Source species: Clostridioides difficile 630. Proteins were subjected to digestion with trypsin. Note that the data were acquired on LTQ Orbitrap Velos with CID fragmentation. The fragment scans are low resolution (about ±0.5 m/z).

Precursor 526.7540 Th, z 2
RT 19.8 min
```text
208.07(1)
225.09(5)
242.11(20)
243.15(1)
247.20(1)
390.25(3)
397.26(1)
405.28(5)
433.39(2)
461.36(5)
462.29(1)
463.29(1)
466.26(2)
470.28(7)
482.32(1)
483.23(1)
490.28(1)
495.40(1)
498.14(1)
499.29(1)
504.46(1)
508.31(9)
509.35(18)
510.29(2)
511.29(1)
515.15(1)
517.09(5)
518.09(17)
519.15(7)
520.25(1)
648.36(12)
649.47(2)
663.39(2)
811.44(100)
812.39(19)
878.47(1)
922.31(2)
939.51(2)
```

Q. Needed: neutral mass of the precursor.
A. The calculation (m/z − 1.00728) × 2 returns 1051.493 Da.

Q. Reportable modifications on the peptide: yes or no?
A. Modifications to report: none.

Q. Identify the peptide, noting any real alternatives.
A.
* IQYEESQR (prob. 0.99)

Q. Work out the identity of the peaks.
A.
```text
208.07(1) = ?
225.09(5) = b2-NH3
242.11(20) = b2
243.15(1) = ?
247.20(1) = ?
390.25(3) = y3
397.26(1) = ?
405.28(5) = b3
433.39(2) = ?
461.36(5) = y7-H2O^2
462.29(1) = ?
463.29(1) = ?
466.26(2) = ?
470.28(7) = y7^2
482.32(1) = ?
483.23(1) = ?
490.28(1) = ?
495.40(1) = ?
498.14(1) = ?
499.29(1) = ?
504.46(1) = ?
508.31(9) = ?
509.35(18) = ?
510.29(2) = ?
511.29(1) = ?
515.15(1) = ?
517.09(5) = ?
518.09(17) = precursor-H2O^2
519.15(7) = ?
520.25(1) = ?
648.36(12) = y5
649.47(2) = y5 iso1
663.39(2) = b5
811.44(100) = y6
812.39(19) = y6 iso1
878.47(1) = b7
922.31(2) = ?
939.51(2) = y7
```

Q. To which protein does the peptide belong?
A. Lipoprotein (CD630_24060, Q181Z0), residues 136 to 143.